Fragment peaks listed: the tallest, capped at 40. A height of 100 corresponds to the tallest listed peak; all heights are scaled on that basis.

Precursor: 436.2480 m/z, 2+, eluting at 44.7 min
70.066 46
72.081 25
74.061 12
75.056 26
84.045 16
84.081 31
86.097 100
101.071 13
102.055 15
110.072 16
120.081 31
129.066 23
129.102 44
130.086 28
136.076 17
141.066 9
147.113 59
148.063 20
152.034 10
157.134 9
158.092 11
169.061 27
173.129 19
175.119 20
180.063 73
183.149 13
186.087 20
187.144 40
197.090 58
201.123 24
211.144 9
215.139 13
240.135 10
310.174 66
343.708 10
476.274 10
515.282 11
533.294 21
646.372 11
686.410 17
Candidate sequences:
#1 GQPLSLEK - 90%
Modifications: none
Molecular formula: C38H66N10O13
Bond coverage: 3 of 7
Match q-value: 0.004
Source protein: AIP/AIPL N-terminal FKBP-type PPIase domain-containing protein (aipr-1, Q18888)
Position in protein: 44-51
Protein's organism: Caenorhabditis elegans
Residues the ladder does not order: G1-Q2, P3-L4, S5-E7
Marked peaks:
| m/z | ion |
|---|---|
| 70.07 | immonium P |
| 84.05 | immonium E-H2O |
| 84.08 | immonium K-NH3 |
| 86.10 | immonium L/I |
| 101.07 | immonium Q |
| 102.06 | immonium E |
| 129.10 | y1-H2O |
| 130.09 | y1-NH3 |
| 147.11 | y1 |
| 158.09 | a2 |
| 169.06 | b2-NH3 |
| 186.09 | b2 |
| 343.71 | y6²⁺ |
| 476.27 | y4 |
| 686.41 | y6 |

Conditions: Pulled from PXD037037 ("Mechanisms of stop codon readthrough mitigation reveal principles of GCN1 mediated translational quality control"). Species in the dataset: Caenorhabditis elegans and Homo sapiens. Digested with trypsin. Spectra were acquired by HCD fragmentation; the instrument was Q Exactive HF.